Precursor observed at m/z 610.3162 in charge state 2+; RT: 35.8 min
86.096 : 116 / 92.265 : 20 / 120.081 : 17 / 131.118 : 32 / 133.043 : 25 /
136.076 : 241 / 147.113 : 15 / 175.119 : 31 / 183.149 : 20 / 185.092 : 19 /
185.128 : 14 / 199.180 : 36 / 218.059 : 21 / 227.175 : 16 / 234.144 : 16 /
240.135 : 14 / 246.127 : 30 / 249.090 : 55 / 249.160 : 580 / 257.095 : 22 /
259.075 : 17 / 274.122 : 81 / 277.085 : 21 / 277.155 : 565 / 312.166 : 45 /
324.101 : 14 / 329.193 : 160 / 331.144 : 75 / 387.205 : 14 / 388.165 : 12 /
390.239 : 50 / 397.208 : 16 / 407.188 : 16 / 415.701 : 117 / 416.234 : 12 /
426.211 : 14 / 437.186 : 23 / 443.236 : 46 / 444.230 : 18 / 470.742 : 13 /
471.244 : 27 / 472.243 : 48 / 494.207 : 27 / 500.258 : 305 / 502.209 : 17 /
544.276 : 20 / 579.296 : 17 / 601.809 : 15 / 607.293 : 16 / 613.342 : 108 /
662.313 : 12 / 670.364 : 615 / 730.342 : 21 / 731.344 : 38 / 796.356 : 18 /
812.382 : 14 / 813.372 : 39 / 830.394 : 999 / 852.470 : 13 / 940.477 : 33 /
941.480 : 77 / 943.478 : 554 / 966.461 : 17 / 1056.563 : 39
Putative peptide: YLIC[Carbamidomethyl]GLGNPGR
Estimated confidence: near certain, 99%
Other candidates: n/a
Modified residues: carbamidomethylation on C4; Mass error: -0.1 ppm; Explained intensity: 88%; Bonds covered: 9 of 10; Source protein: Peptidyl-tRNA hydrolase (pth, A0A2G8I5I4)
Identified fragments:
86.096 : 116 "imm L/I" / 92.265 : 20 "?" / 120.081 : 17 "?" / 131.118 : 32 "?" / 133.043 : 25 "imm C(cam)" /
136.076 : 241 "imm Y" / 147.113 : 15 "?" / 175.119 : 31 "y1" / 183.149 : 20 "?" / 185.092 : 19 "?" /
185.128 : 14 "?" / 199.180 : 36 "int LI-CO" / 218.059 : 21 "int C[Carbamidomethyl]G" / 227.175 : 16 "int LI" / 234.144 : 16 "?" /
240.135 : 14 "?" / 246.127 : 30 "int IC[Carbamidomethyl]-CO" / 249.090 : 55 "?" / 249.160 : 580 "a2" / 257.095 : 22 "?" /
259.075 : 17 "?" / 274.122 : 81 "int IC[Carbamidomethyl]" / 277.085 : 21 "?" / 277.155 : 565 "b2" / 312.166 : 45 "y3-NH3" /
324.101 : 14 "?" / 329.193 : 160 "y3" / 331.144 : 75 "int IC[Carbamidomethyl]G" / 387.205 : 14 "int LIC[Carbamidomethyl]" / 388.165 : 12 "int C[Carbamidomethyl]GLG" /
390.239 : 50 "b3" / 397.208 : 16 "?" / 407.188 : 16 "y8-NH3++" / 415.701 : 117 "y8++" / 416.234 : 12 "?" /
426.211 : 14 "y4-NH3" / 437.186 : 23 "?" / 443.236 : 46 "y4" / 444.230 : 18 "int LIC[Carbamidomethyl]G" / 470.742 : 13 "?" /
471.244 : 27 "?" / 472.243 : 48 "y9++" / 494.207 : 27 "?" / 500.258 : 305 "y5" / 502.209 : 17 "?" /
544.276 : 20 "?" / 579.296 : 17 "a5" / 601.809 : 15 "p-NH3++" / 607.293 : 16 "b5" / 613.342 : 108 "y6" /
662.313 : 12 "?" / 670.364 : 615 "y7" / 730.342 : 21 "?" / 731.344 : 38 "?" / 796.356 : 18 "?" /
812.382 : 14 "?" / 813.372 : 39 "y8-NH3" / 830.394 : 999 "y8" / 852.470 : 13 "?" / 940.477 : 33 "?" /
941.480 : 77 "?" / 943.478 : 554 "y9" / 966.461 : 17 "?" / 1056.563 : 39 "y10"
Probably mixed in: M[Oxidation]EPIGEFYSK (2+), giving 147.113 [y1], 234.144 [y2], 277.085 [b2], 397.208 [y3], 544.276 [y4], 730.342 [y6], 940.477 [y8]

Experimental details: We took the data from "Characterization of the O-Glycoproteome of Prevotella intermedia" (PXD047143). The specimen is from Prevotella intermedia ATCC 25611 = DSM 20706. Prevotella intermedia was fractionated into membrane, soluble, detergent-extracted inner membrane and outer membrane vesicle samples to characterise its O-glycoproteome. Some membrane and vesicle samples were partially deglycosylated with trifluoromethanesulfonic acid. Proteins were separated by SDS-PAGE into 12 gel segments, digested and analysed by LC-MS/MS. Recorded for this sample: strain: ATCC 25611. The digest was prepared with trypsin. Fragmentation: HCD; instrument: Orbitrap Fusion Lumos.